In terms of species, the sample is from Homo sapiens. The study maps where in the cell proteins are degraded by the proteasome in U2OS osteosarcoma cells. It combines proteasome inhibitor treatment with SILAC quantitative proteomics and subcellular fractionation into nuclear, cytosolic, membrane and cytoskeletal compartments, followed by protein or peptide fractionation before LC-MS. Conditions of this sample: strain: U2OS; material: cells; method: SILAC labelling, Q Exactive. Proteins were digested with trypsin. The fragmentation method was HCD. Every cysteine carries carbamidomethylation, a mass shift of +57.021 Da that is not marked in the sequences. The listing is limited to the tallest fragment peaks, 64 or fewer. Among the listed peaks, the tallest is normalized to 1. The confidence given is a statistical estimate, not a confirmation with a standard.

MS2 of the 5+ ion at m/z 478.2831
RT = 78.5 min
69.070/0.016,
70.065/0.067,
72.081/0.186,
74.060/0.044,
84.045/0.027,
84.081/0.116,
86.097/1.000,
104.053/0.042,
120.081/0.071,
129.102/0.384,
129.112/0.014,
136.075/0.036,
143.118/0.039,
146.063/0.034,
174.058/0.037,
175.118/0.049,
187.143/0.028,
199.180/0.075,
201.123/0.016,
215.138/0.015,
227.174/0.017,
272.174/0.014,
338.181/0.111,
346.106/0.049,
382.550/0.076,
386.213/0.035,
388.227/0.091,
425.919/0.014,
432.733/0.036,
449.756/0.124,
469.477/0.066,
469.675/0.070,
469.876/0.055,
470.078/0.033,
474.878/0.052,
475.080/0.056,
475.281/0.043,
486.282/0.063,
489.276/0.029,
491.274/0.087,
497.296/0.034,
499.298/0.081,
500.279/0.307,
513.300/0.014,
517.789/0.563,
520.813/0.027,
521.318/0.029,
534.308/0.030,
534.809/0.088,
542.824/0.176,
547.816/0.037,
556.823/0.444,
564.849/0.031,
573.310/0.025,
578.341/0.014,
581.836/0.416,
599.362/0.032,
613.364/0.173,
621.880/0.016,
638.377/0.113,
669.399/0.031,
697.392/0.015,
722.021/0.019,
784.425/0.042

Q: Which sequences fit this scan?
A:
1) TRREILETLIKGLQRLEYR, confident, 99%

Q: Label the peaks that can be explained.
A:
175.118,y1 +R
338.181,y2 +Y
432.733,y6++
489.276,y7++ +L
517.789,y8++ +G
581.836,y9++ +K
388.227,y9+++
638.377,y10++ +I
425.919,y10+++
497.296,y12+++ +TL
449.756,b7++
500.279,b8++ +T
556.823,b9++ +L
613.364,b10++ +I
491.274,b8-H2O++
547.816,b9-H2O++
74.060,a1
474.878,precursor-NH3^5
187.143,int TL-CO
199.180,int IL-CO
215.138,int TL
227.174,int IL
84.045,Imm-E-H2O
84.081,Imm-K-NH3
86.097,Imm-L/I
129.112,Imm-R
136.075,Imm-Y
475.080,precursor-NH3^5 13C
475.281,precursor-NH3^5 13C2

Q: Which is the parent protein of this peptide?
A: Glutamine--fructose-6-phosphate aminotransferase [isomerizing] 1 (GFPT1, Q06210), residues 15 to 33.